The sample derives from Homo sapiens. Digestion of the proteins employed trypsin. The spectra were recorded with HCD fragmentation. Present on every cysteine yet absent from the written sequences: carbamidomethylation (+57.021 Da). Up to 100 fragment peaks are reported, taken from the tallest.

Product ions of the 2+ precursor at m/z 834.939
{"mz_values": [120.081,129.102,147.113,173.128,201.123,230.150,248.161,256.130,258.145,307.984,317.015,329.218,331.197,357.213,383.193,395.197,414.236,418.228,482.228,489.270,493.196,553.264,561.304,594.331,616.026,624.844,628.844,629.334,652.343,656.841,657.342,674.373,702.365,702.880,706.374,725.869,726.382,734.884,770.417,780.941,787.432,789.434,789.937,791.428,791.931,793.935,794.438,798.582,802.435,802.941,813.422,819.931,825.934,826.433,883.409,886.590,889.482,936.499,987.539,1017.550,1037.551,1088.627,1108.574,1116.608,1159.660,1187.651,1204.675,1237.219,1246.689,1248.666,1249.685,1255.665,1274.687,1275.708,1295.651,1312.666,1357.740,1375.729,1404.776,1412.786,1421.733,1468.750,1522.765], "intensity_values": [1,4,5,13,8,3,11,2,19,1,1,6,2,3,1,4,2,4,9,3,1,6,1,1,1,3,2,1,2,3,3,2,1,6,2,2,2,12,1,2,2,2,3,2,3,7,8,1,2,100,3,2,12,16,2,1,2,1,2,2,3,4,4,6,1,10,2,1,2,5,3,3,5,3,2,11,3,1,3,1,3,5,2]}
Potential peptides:
  SLGVGFATRQVASM[Oxidation]TK | very high, 99%
Monoisotopic mass: 1667.8665 Da; Share of listed intensity explained: 84%; Protein match: Fatty acid-binding protein, heart (FABP3, P05413); Residues: 23-38; Taxon: Homo sapiens; Measured neutral mass: 1667.863 Da
Peaks accounted for:
120.081,imm(F)
129.102,y1-H2O
147.113,y1
173.128,a2
201.123,b2
230.150,a3
248.161,y2
258.145,b3
329.218,a4
331.197,y3-CH4SO
357.213,b4
395.197,y3
414.236,b5
418.228,y4-CH4SO
482.228,y4
489.270,y5-CH4SO
553.264,y5
561.304,b6
594.331,b12++
628.844,b13-H2O++
629.334,b13-NH3++
652.343,y6
656.841,y12++
657.342,y12++ M+1
674.373,y13-CH4SO++
702.365,b14-H2O++
702.880,y14-CH4SO++
706.374,y13++
725.869,y14-H2O++
734.884,y14++
791.428,y15++
791.931,y15++ M+1
802.941,p-CH4SO++
825.934,p-H2O++
826.433,p-NH3++
889.482,b9
936.499,y8
1017.550,b10
1037.551,y9
1088.627,a11
1108.574,y10
1116.608,b11
1159.660,a12
1187.651,b12
1246.689,a13
1248.666,y12-CH4SO
1255.665,y11
1274.687,b13
1295.651,y12-NH3
1312.666,y12
1421.733,b14
1468.750,y14
1522.765,b15